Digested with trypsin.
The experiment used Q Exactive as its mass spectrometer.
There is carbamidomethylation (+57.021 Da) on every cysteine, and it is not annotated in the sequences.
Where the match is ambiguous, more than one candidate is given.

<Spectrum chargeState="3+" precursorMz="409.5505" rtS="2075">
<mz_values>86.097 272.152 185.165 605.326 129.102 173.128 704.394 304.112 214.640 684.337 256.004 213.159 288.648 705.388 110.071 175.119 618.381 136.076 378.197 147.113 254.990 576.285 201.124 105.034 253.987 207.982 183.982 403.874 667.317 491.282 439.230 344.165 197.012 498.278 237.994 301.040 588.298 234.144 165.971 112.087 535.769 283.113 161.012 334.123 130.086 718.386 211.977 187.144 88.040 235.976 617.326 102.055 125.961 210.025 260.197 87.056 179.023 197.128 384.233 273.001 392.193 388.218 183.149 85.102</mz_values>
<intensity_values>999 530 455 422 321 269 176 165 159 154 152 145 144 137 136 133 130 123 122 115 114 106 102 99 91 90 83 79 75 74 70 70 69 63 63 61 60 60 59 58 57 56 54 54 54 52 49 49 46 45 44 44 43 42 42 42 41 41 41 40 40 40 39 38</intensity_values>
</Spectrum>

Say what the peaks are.
175.119 [y1 +R], 214.640 [y3²⁺ +RP], 272.152 [y4²⁺ +D], 535.769 [y10²⁺], 384.233 [b4], 498.278 [b5 +N], 684.337 [b7 +AD], 667.317 [b7-NH3], 403.874 [p-NH3³⁺], 86.097 [imm L/I], 87.056 [imm N], 88.040 [imm D], 112.087 [imm R-NH3]

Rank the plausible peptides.
RIGGNADDRPR (confidence 0.98)

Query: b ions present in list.
b4, b5 and b7.